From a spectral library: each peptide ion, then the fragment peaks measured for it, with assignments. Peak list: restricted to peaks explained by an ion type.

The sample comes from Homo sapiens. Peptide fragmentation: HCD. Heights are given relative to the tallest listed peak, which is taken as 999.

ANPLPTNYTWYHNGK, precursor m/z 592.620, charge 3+
110.071 124 Imm-H
129.102 372 y1-H2O
130.086 45 y1-NH3
136.076 365 Imm-Y
147.112 124 y1
158.092 41 a2
159.091 151 Imm-W
169.061 339 b2-NH3
186.087 449 b2
204.134 80 y2
283.140 112 b3
295.140 100 int. PTN-H2O
313.150 154 int. PTN
318.177 197 y3
455.235 252 y4
476.214 83 int. PTNY
618.297 245 y5
642.297 94 y10++
681.815 156 y11-H2O++
682.308 212 y11-NH3++
690.818 999 y11++
747.358 107 y12++
804.376 295 y6
905.425 293 y7
1068.492 111 y8
1182.520 171 y9
1283.586 94 y10
1380.638 193 y11
Estimated confidence: confident

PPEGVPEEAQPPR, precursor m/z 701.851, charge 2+
175.119 56 y1
195.114 38 b2
199.107 35 int. PE-CO
227.102 99 int. PE
255.145 34 y2-NH3
284.124 127 int. PEG
324.156 51 b3
352.199 58 y3-NH3
369.225 101 y3
381.177 84 b4
383.193 160 int. PEGV
452.250 268 a5
462.233 65 y8++
480.245 319 b5
555.241 30 int. PEEAQ
568.315 73 y5
653.326 137 y12++
692.840 20 parent-H2O++
697.362 58 y6
826.400 21 y7
835.383 23 b8
923.457 999 y8
1022.527 21 y9
1034.483 32 b10
1079.547 129 y10
1208.590 64 y11
1305.636 72 y12
1306.638 79 y12 M+1
Estimated confidence: confident

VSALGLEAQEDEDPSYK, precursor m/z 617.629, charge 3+
129.103 38 y1-H2O
130.087 41 y1-NH3
136.077 74 Imm-Y
143.118 107 int. LG-CO
147.113 74 y1
159.113 82 a2
169.098 107 b2-H2O
171.113 68 int. LG
187.108 35 b2
200.104 108 int. AQ
240.135 246 b3-H2O
242.150 24 int. ALG
243.135 57 int. LE
245.078 87 int. ED
258.109 58 int. QE
258.146 37 b3
292.168 35 y2-H2O
300.156 37 int. GLE
310.179 149 y2
311.136 103 int. EAQ-H2O
329.147 34 int. EAQ
329.184 77 int. SALG
330.146 33 int. PSY-H2O
348.156 32 int. PSY
397.210 69 y3
410.242 31 b5-H2O
428.252 27 b5
476.253 98 y4-H2O
494.263 999 y4
523.326 24 b6-H2O
541.335 39 b6
546.730 29 y9-H2O++
609.289 87 y5
652.364 22 b7-H2O
670.375 63 b7
720.321 27 y6-H2O
738.329 35 y6
853.360 165 y7
964.399 32 y8-H2O
982.404 154 y8
1093.430 37 y9-NH3
Estimated confidence: confident

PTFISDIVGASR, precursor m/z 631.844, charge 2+
120.081 300 Imm-F
158.093 25 y1-NH3
171.113 300 a2
173.129 53 int. IS-CO
175.120 117 y1
181.098 312 b2-H2O
199.108 285 b2
201.124 44 int. IS
221.129 72 int. TF-CO
233.165 97 int. FI-CO
245.125 27 y2-NH3
249.124 58 int. TF
261.160 26 int. FI
262.152 21 y2
316.151 29 int. ISD
328.166 376 b3-H2O
346.177 253 b3
348.192 29 int. FIS
373.184 22 y4-NH3
390.211 102 y4
431.266 100 a4
459.261 47 b4
463.220 32 int. FISD
489.279 161 y5
602.364 349 y6
661.322 46 b6
717.391 235 y7
786.410 25 y8-H2O
804.423 999 y8
917.507 559 y9
1064.576 707 y10
1147.612 43 y11-H2O
1165.624 371 y11
Estimated confidence: confident

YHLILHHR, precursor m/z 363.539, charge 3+
110.072 999 Imm-H
112.087 63 Imm-R-NH3
136.076 797 Imm-Y
157.109 55 y1-H2O
158.093 52 y1-NH3
175.119 540 y1
225.122 190 y3++
273.135 117 a2
281.664 113 y4++
301.129 387 b2
309.187 599 y7+++
312.178 397 y2
338.206 105 y5++
394.748 321 y6++
396.199 53 b3-H2O
414.213 172 b3
449.237 290 y3
463.277 209 y7++
477.318 68 int. HLIL
527.298 92 b4
640.382 55 b5
675.406 251 y5
788.490 106 y6
Estimated confidence: fairly confident